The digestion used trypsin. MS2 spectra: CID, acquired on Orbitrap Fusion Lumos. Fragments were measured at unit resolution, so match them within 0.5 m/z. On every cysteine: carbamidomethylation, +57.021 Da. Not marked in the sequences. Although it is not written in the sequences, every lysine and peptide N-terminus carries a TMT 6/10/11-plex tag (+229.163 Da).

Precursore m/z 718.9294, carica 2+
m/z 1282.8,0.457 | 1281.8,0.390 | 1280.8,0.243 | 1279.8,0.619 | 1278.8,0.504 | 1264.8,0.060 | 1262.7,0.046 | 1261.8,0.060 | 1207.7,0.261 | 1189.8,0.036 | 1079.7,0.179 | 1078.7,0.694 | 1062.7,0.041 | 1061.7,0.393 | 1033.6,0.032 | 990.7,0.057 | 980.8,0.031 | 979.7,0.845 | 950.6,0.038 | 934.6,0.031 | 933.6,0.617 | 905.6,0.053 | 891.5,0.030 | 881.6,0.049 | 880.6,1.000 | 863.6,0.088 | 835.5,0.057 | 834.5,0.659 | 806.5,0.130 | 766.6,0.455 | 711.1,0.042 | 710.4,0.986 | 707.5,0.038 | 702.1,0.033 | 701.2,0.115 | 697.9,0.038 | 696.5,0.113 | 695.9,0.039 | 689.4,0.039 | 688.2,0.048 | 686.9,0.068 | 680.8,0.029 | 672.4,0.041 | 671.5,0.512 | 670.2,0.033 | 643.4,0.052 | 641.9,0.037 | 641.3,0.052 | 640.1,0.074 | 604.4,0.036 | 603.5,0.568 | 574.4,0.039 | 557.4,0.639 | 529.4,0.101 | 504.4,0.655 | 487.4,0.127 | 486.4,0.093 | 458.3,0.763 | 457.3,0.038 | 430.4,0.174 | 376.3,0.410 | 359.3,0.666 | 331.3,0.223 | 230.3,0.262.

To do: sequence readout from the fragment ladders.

The precursor, m/z 718.9294 with charge state 2+, has neutral mass 1435.844 Da.

From a start of water plus a proton (19.018), the y ions read from the C-terminal end:
y1 376.3: +357.3 = K(+229.16)
y2 504.4: +128.1 = Q
y3 603.5: +99.1 = V
y4 766.6: +163.1 = Y
y5 880.6: +114.0 = N
y6 979.7: +99.1 = V
y7 1078.7: +99.0 = V
From the last y ion up to MH+: 358.2 = E with the terminal +229.16

Reading the b ions from the N-terminus, with a proton (1.007) as the start:
b1 359.3: +358.3 = E with the terminal +229.16
b2 458.3: +99.0 = V
b3 557.4: +99.1 = V
b4 671.5: +114.1 = N
b5 834.5: +163.0 = Y
b6 933.6: +99.1 = V
b7 1061.7: +128.1 = Q
MH+ less water exceeds the last b ion by 357.1, corresponding to K(+229.16)

matched_peptide = EVVNYVQK; calculated_mass = 1435.844 Da.

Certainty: secure
Ions assigned: a1 at 331.3, b1 at 359.3, y1 at 376.3, a2 at 430.4, b2 at 458.3, y2-18 at 486.4, y2-17 at 487.4, y2 at 504.4, a3 at 529.4, b3 at 557.4, y3 at 603.5, y3 13C at 604.4, a4 at 643.4, b4 at 671.5, b4 13C at 672.4, precursor-18^2 at 710.4, y4 at 766.6, a5 at 806.5, b5 at 834.5, b5 13C at 835.5, y5-17 at 863.6, y5 at 880.6, y5 13C at 881.6, a6 at 905.6, b6 at 933.6, b6 13C at 934.6, y6 at 979.7, y6 13C at 980.8, a7 at 1033.6, b7 at 1061.7, b7 13C at 1062.7, y7 at 1078.7, y7 13C at 1079.7